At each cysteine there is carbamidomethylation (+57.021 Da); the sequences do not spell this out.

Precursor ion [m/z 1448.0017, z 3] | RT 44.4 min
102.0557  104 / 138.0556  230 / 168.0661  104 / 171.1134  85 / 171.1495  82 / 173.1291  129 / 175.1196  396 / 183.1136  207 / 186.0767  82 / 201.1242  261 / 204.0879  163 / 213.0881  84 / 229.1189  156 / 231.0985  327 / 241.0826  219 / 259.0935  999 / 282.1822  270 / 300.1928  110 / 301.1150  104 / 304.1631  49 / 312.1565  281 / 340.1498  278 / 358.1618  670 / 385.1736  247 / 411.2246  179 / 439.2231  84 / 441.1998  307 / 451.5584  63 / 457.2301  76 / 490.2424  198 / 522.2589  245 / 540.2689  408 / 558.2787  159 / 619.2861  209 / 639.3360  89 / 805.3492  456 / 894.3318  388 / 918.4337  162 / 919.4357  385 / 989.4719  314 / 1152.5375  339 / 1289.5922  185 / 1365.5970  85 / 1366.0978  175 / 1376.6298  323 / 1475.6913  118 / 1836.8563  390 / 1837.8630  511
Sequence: EEVVTVGNSVDQGLGQPTADSCFDPYTVSHYAIGEEWER
Certainty: 0.90
Precursor mass error: +8.9 ppm
Share of listed intensity explained: 78%
Bond coverage: 17 of 38
Neutral mass: 4340.983 Da
Ion assignments:
102.0557  104 [a1] / 138.0556  230 [n/a] / 168.0661  104 [n/a] / 171.1134  85 [internal GL] / 171.1495  82 [n/a] / 173.1291  129 [internal VT-CO] / 175.1196  396 [y1] / 183.1136  207 [internal VT-H2O] / 186.0767  82 [n/a] / 201.1242  261 [internal VT] / 204.0879  163 [n/a] / 213.0881  84 [internal DP] / 229.1189  156 [internal EV] / 231.0985  327 [a2] / 241.0826  219 [b2-H2O] / 259.0935  999 [b2] / 282.1822  270 [internal VVT-H2O] / 300.1928  110 [internal VVT] / 301.1150  104 [internal DQG] / 304.1631  49 [y2] / 312.1565  281 [n/a] / 340.1498  278 [b3-H2O] / 358.1618  670 [b3] / 385.1736  247 [internal PTAD] / 411.2246  179 [n/a] / 439.2231  84 [b4-H2O] / 441.1998  307 [n/a] / 451.5584  63 [n/a] / 457.2301  76 [b4] / 490.2424  198 [y3] / 522.2589  245 [n/a] / 540.2689  408 [b5-H2O] / 558.2787  159 [b5] / 619.2861  209 [y4] / 639.3360  89 [b6-H2O] / 805.3492  456 [y6] / 894.3318  388 [n/a] / 918.4337  162 [y7] / 919.4357  385 [n/a] / 989.4719  314 [y8] / 1152.5375  339 [y9] / 1289.5922  185 [y10] / 1365.5970  85 [y23 2+] / 1366.0978  175 [y23 2+ isotope] / 1376.6298  323 [y11] / 1475.6913  118 [y12] / 1836.8563  390 [y15] / 1837.8630  511 [y15 isotope]

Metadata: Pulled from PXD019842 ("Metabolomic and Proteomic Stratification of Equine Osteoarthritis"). The sample was obtained from Equus caballus. Sample conditions: material: synovial fluid; extract: native (no depletion). Enzymatic digestion was performed using trypsin. Instrument = Q Exactive.